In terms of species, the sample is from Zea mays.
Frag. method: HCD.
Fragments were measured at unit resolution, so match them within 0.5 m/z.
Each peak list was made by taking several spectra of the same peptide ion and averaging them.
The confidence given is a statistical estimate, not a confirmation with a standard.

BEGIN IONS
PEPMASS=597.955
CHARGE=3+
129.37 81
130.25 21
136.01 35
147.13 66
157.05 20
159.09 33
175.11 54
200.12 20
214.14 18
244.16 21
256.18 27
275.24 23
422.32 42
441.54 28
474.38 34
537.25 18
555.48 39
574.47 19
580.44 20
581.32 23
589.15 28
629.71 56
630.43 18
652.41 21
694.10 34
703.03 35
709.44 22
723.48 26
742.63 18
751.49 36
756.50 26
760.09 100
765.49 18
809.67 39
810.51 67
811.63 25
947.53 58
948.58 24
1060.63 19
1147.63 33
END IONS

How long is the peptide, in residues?
A total of 17 residues.

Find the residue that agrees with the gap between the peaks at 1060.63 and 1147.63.
A gap of 87.00 fits serine (S), residue mass 87.03.

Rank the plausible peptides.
{"SSVNEQSLHSATEFGAK": "confident"}

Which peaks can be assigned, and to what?
147.13: y1
275.24: y3
422.32: y4
652.41: y6
723.48: y7
810.51: y8
947.53: y9
474.38: y9^2
1060.63: y10
1147.63: y11
574.47: y11^2
703.03: y13^2
760.09: y14^2
809.67: y15^2
175.11: b2
200.12: y2-H2O
157.05: b2-H2O
256.18: b3-H2O
811.63: y8 isotope
948.58: y9 isotope

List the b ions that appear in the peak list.
b2.